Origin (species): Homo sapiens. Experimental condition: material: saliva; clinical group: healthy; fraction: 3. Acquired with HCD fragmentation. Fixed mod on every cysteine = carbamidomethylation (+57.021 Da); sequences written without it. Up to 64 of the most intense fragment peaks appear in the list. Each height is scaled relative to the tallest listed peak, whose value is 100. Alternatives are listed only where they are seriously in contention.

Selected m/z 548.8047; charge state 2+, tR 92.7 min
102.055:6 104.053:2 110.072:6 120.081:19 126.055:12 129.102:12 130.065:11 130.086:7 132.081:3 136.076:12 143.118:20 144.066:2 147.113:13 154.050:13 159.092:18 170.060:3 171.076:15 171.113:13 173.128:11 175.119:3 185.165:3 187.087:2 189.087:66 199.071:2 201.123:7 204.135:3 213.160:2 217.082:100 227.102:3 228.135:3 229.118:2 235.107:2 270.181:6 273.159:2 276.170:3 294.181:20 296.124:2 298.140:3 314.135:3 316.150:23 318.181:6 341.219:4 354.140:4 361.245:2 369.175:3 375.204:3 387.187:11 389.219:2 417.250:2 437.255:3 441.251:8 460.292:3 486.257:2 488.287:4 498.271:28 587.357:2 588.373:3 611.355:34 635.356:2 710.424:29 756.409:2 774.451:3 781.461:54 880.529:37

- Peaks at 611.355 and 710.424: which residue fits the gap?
  Observed difference: 99.069. Matching residue: valine (V). Residue mass: 99.068.

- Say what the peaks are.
  147.113 (y1 +K), 294.181 (y2 +F), 441.251 (y3 +F), 498.271 (y4 +G), 611.355 (y5 +I), 710.424 (y6 +V), 781.461 (y7 +A), 880.529 (y8 +V), 217.082 (b2 +SE), 316.150 (b3 +V), 387.187 (b4 +A), 486.257 (b5 +V), 129.102 (y1-H2O), 130.086 (y1-NH3), 276.170 (y2-H2O), 199.071 (b2-H2O), 298.140 (b3-H2O), 369.175 (b4-H2O), 189.087 (a2), 143.118 (internal VA-CO), 171.113 (internal VA), 185.165 (internal VI-CO), 201.123 (internal EV-CO), 213.160 (internal VI), 229.118 (internal EV), 270.181 (internal VAV), 318.181 (internal IGF), 341.219 (internal AVIG), 417.250 (internal VIGF), 102.055 (imm E), 120.081 (imm F)

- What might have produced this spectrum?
  * SEVAVIGFFK (confidence 99%)
Probable second peptide in the scan: TDHLSWEWNLTIK, 3+, precursor 548.28. Ions: 354.140 (b3), 361.245 (y3), 588.373 (y5), 774.451 (y6)